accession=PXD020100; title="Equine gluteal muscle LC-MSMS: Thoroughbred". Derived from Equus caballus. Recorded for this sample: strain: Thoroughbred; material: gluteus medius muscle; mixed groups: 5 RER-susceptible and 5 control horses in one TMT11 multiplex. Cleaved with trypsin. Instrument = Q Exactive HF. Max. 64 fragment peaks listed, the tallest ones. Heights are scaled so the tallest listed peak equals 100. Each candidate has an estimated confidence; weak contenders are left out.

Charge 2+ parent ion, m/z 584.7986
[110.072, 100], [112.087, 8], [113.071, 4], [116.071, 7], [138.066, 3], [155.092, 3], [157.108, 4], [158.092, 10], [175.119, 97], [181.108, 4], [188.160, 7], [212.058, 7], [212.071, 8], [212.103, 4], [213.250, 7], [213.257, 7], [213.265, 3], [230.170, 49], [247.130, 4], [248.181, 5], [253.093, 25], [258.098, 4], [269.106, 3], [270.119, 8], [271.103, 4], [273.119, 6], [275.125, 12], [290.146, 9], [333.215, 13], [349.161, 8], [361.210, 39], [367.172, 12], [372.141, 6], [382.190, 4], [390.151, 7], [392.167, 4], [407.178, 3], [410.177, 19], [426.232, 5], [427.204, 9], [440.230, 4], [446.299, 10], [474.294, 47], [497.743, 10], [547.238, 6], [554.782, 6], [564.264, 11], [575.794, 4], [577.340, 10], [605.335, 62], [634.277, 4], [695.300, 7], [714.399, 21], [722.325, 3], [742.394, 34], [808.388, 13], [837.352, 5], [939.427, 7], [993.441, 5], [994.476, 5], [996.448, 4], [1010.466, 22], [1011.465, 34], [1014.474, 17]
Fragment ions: [(175.119, "y1"), (290.146, "y2"), (427.204, "y3"), (564.264, "y4"), (695.300, "y5"), (808.388, "y6"), (361.210, "b1"), (474.294, "b2"), (605.335, "b3"), (742.394, "b4"), (440.230, "b5^2"), (994.476, "b6"), (497.743, "b6^2"), (157.108, "y1-H2O"), (158.092, "y1-NH3"), (273.119, "y2-NH3"), (410.177, "y3-NH3"), (547.238, "y4-NH3"), (333.215, "a1"), (446.299, "a2"), (577.340, "a3"), (714.399, "a4"), (575.794, "precursor-H2O^2"), (247.130, "int. HH-CO"), (253.093, "int. HD"), (269.106, "int. MH"), (275.125, "int. HH"), (382.190, "int. LMH"), (390.151, "int. HHD"), (110.072, "imm H"), (112.087, "imm R-NH3"), (230.170, "whole tag")]
Rank 1: [TMT6plex]-MLMHHDR (confidence 0.99)
PTMs: a TMT 6/10/11-plex tag on the N-terminus; Chemical formula: C46[13C]4H82N15[15N]O12S2; Bond coverage: 6 of 6; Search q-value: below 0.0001; Measured neutral mass: 1167.583 Da